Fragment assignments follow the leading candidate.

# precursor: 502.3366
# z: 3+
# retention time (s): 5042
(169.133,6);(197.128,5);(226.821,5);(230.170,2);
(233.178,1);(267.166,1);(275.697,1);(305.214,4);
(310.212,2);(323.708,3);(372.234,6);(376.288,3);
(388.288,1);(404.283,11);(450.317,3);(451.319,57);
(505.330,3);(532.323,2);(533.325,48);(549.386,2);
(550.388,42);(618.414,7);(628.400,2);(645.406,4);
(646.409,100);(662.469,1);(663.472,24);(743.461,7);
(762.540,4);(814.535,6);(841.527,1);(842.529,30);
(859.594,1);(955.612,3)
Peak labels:
ion	m/z
y1	451.319
y2	550.388
y2++	275.697
y3	663.472
y4	762.540
y5	859.594
b1	404.283
b2	533.325
b3	646.409
b4	743.461
b5	842.529
b6	955.612
b3-H2O	628.400
a1	376.288
a2	505.330
a3	618.414
a5	814.535
int PV-CO	169.133
int PV	197.128
int LPV	310.212
cleaved tag	305.214
Likeliest peptide: (tmtpro)-VELPVLVK(tmtpro) - almost certain
Modifications: a TMTpro tag on the N-terminus and a TMTpro tag on K8
Formula: C59[13C]14H127N11[15N]4O17
Theoretical neutral mass: 1503.9885 Da
Mass error: -0.4 ppm
Intensity explained: 92%
Source protein: histidine kinase (Bd3367, Q6MI13)
Protein's organism: Bdellovibrio bacteriovorus
Neutral mass: 1503.988 Da
Residues whose order the peaks leave open: none

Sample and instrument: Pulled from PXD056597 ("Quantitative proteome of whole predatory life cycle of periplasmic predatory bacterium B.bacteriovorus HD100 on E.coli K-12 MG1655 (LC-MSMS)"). Sample organism: Bdellovibrio bacteriovorus HD100. Experimental condition: strain: HD100 and K-12 MG1655; material: cell pellet; genotype: wild type; medium: Ca/HEPES buffer. Enzyme used for proteolysis: trypsin. These spectra were measured on Orbitrap Fusion Lumos.